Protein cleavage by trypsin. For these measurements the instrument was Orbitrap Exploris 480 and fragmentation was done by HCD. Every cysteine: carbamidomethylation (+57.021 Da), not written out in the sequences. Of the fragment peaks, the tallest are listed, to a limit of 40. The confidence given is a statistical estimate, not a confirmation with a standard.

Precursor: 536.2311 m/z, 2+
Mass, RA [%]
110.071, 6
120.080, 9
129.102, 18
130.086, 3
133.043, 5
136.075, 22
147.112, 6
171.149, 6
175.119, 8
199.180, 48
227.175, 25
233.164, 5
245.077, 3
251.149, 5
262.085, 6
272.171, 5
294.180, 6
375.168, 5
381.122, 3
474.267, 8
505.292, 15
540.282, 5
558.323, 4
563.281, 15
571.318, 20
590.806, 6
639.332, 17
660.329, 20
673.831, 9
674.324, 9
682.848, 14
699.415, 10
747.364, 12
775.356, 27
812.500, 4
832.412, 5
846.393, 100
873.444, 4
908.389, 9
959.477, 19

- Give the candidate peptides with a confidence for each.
  YGCQPGDFK - confident

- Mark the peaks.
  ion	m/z
y1	147.112
y2	294.180
y5	563.281
y8	908.389
b3	381.122
y1-18	129.102
y1-17	130.086
imm(F)	120.080
imm(C(cam))	133.043
imm(Y)	136.075

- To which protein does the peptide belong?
  TonB-dependent Receptor Plug Domain protein (BILFYP9_01238, A0A6N2ST45, Bacteroides intestinalis), residues 901 to 909 (not unique: other genes encoding it, 4).

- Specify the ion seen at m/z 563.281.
  At m/z 563.281 the ion is y5, which denotes the last 5 residues (PGDFK), charge 1+.

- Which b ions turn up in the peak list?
  b3.